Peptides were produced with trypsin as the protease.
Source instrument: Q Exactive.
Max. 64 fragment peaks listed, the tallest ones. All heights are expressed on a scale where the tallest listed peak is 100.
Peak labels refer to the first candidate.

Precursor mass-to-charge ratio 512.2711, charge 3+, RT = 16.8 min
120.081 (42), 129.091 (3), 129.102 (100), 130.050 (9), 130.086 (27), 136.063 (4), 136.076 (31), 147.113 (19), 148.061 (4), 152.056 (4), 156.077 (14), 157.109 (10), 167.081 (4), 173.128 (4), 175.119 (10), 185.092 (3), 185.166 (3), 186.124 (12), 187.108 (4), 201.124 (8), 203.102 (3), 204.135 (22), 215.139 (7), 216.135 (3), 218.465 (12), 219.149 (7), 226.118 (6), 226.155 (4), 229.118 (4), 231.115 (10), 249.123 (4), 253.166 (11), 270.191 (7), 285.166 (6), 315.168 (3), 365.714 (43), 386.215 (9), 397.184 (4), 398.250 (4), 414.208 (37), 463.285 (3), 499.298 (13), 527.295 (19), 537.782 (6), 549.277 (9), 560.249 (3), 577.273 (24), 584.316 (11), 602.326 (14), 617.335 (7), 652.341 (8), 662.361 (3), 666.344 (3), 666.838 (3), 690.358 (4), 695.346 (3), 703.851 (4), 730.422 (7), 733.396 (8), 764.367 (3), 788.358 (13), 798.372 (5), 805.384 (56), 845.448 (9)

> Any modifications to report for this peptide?
Nope.

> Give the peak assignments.
147.113 -> y1 +K, 204.135 -> y2 +G, 617.335 -> y5 +RQE, 730.422 -> y6 +L, 365.714 -> y6++, 845.448 -> y7 +D, 285.166 -> b2 +RQ, 414.208 -> b3 +E, 577.273 -> b4 +Y, 690.358 -> b5 +I, 805.384 -> b6 +D, 537.782 -> b8++ +LR, 666.344 -> b10++ +QE, 129.102 -> y1-H2O, 130.086 -> y1-NH3, 186.124 -> y2-H2O, 187.108 -> y2-NH3, 315.168 -> y3-H2O, 397.184 -> b3-NH3, 560.249 -> b4-NH3, 788.358 -> b6-NH3, 386.215 -> a3, 549.277 -> a4, 662.361 -> a5, 201.124 -> internal-ID-CO, 229.118 -> internal-ID, 270.191 -> internal-LR, 398.250 -> internal-LRQ, 527.295 -> internal-LRQE, 136.076 -> immonium Y

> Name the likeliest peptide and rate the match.
RQEYIDLRQEGK
Match probability: 99%